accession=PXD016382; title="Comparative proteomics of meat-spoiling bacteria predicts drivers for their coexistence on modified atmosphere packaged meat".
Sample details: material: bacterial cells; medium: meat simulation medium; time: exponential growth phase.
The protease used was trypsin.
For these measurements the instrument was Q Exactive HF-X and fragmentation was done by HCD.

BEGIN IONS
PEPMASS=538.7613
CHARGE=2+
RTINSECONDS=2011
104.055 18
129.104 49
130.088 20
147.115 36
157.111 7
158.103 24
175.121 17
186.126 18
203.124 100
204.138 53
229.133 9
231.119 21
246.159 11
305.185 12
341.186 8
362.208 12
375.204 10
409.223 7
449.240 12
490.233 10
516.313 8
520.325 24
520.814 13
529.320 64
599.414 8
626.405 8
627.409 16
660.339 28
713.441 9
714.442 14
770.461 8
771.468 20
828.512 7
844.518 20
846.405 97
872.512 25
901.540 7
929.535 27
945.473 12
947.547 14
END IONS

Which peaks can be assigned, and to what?
175.12 = y1+ | 246.16 = y2+ | 375.20 = y3+ | 490.23 = y4+ | 660.34 = y6+ | 846.41 = y8+ | 945.47 = y9+ | 231.12 = b2+ | 157.11 = y1-H2O+ | 229.13 = y2-NH3+ | 203.12 = a2+ | 104.06 = immonium M

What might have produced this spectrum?
* MVGEGIDEAR (99%)
Probable second peptide in the scan: RLGVSLSGTGK/2 at m/z 537.82, with 147.12 = y1+ | 204.14 = y2+ | 305.19 = y3+ | 362.21 = y4+ | 449.24 = y5+ | 626.41 = b6+ | 713.44 = b7+ | 770.46 = b8+